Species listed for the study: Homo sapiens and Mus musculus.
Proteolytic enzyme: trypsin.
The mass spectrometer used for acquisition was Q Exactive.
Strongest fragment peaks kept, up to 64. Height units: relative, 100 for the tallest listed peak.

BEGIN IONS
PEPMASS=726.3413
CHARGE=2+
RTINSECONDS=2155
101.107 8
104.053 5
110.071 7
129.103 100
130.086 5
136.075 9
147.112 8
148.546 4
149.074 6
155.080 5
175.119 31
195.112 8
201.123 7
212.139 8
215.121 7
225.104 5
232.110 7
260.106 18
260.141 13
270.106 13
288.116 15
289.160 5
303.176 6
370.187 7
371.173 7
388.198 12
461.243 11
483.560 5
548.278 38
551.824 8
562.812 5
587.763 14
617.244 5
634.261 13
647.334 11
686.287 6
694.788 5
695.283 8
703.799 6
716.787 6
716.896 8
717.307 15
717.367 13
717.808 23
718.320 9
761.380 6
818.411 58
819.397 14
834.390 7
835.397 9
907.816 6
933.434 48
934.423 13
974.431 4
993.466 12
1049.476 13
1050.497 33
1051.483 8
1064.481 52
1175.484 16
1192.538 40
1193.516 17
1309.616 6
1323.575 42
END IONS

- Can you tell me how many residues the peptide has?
  It has 13 residues.

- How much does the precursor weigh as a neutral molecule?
  (m/z − 1.00728) × 2 = 1450.668 Da.

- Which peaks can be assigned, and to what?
  175.119 is y1, 303.176 is y2, 461.243 is y4, 548.278 is y5, 647.334 is y6, 761.380 is y7, 818.411 is y8, 933.434 is y9, 1064.481 is y10, 1192.538 is y11, 1323.575 is y12, 260.141 is b2, 388.198 is b3, 634.261 is b5, 587.763 is y11-H2O 2+, 370.187 is b3-H2O, 371.173 is b3-NH3, 617.244 is b5-NH3, 101.107 is a1, 232.110 is internal MQ-CO, 260.106 is internal MQ, 104.053 is immonium M

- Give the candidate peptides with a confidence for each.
  1) KMQMDGNVSGTQR [almost certain, 99%]

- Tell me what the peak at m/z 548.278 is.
  At m/z 548.278: y5, corresponding to the last 5 residues (SGTQR), charge 1+.